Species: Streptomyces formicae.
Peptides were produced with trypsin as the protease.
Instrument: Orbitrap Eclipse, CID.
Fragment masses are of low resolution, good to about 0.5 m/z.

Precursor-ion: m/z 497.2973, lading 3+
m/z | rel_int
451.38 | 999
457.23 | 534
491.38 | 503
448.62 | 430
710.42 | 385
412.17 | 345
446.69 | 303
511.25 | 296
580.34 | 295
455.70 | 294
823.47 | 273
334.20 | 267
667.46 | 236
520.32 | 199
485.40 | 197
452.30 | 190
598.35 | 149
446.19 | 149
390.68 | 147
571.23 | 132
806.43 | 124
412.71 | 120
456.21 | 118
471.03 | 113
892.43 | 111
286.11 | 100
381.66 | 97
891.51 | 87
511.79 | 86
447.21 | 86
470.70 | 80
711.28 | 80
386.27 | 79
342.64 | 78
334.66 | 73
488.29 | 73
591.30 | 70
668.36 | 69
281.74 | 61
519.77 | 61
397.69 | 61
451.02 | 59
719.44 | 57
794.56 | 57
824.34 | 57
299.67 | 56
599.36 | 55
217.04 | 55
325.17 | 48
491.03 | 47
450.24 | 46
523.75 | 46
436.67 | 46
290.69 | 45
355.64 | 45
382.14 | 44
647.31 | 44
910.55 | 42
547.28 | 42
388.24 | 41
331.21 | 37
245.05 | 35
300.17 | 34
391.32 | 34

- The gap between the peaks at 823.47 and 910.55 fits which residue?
  Gap: 87.08 | Match: serine (S) | Residue mass: 87.03

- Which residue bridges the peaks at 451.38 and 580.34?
  Difference 128.96, in line with glutamate (E) (residue mass 129.04).

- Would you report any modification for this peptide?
  Yes. What should be reported: a TMTpro tag on the N-terminus and a TMTpro tag on K7.

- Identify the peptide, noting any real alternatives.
  1. (+304.21)-ELYLSEK(+304.21), probability 0.99

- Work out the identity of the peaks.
  290.69: y2++
334.20: y3++
390.68: y4++
412.17: b4++
446.69: b5-H2O++
451.38: y1
452.30: y1 isotope
455.70: b5++
491.38: precursor-H2O+++
511.25: b6-H2O++
547.28: b2
580.34: y2
667.46: y3
668.36: y3 isotope
710.42: b3
711.28: b3 isotope
823.47: b4
824.34: b4 isotope
910.55: b5

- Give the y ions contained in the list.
  y1, y2, y3 and y4.

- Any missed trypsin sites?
  No missed cleavages.

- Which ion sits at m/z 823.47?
  For m/z 823.47, the assignment is b4: the first 4 residues (ELYL), charge 1+.